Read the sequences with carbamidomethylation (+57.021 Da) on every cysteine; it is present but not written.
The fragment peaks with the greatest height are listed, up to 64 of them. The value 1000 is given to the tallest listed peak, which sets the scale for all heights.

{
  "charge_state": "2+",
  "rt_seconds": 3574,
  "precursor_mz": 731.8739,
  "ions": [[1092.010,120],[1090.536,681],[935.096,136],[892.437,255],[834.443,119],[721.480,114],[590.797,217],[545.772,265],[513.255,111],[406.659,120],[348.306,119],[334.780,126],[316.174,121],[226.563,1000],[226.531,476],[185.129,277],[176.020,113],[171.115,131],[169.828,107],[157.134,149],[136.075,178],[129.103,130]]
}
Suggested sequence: IASTPTCIELAMR (prob. 90%)
Modified residues: only the fixed ones; Chemical formula: C61H107N17O20S2; Calculated mass: 1461.7320 Da; Precursor error: +0.9 ppm; Explained intensity: 32%; Bond coverage: 3 of 12; From protein: MYND-type domain-containing protein (FOMPIDRAFT_1109036, S8E4E2); Protein positions: 140-152; Stretches of unproven order: I1-A2, S3-T4, P5-T6, C7-R13
Peak labels: a2 (157.134); b2 (185.129); y9 2+ (545.772); y7 (892.437); y9 (1090.536)

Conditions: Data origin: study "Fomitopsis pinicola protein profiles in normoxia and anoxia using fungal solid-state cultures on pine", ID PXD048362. Species of origin: Fomitopsis pinicola. Enzyme: trypsin. The instrument used was Orbitrap Exploris 480.